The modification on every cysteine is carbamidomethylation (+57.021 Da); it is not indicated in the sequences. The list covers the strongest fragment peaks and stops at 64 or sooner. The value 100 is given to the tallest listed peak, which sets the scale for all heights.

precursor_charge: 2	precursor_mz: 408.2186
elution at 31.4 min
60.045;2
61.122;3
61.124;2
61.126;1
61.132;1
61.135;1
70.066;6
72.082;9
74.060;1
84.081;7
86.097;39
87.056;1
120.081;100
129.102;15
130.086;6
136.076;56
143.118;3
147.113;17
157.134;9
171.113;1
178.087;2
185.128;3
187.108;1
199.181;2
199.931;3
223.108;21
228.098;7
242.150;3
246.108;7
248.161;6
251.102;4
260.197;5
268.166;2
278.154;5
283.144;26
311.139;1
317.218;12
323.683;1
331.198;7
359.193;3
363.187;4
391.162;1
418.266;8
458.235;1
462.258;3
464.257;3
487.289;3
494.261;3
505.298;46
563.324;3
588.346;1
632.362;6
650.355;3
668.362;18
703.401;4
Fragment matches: y1+ +K 147.113, y2+ +L 260.197, y3+ +G 317.218, y4+ +T 418.266, y5+ +S 505.298, y6+ +Y 668.362, b2+ +FY 311.139, y1-H2O+ 129.102, y1-NH3+ 130.086, y5-H2O+ 487.289, y6-H2O+ 650.355, a2+ 283.144, GL-CO internal 143.118, GL internal 171.113, YS-CO internal 223.108, STG-H2O internal 228.098, STG internal 246.108, YS internal 251.102, STGL internal 359.193, Imm-S 60.045, Imm-T 74.060, Imm-K-NH3 84.081, Imm-L/I 86.097, Imm-F 120.081, Imm-Y 136.076
Best hit: FYSTGLK
Assignment confidence: very high
Lower-ranked matches: none in contention
Error: +0.2 ppm | Order not fixed by the main ion series: none
Looks chimeric with: LAGIVDTK (2+, m/z 408.74): b2+ 185.128, b3+ 242.150, y2+ 248.161, y3+ 363.187, y4+ 462.258, y6+ 632.362, y7+ 703.401

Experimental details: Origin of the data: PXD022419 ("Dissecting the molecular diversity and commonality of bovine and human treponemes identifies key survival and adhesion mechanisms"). The sample: organism: Treponema phagedenis; material: cell pellet. Proteins were digested with trypsin. The mass spectrometer was Q Exactive.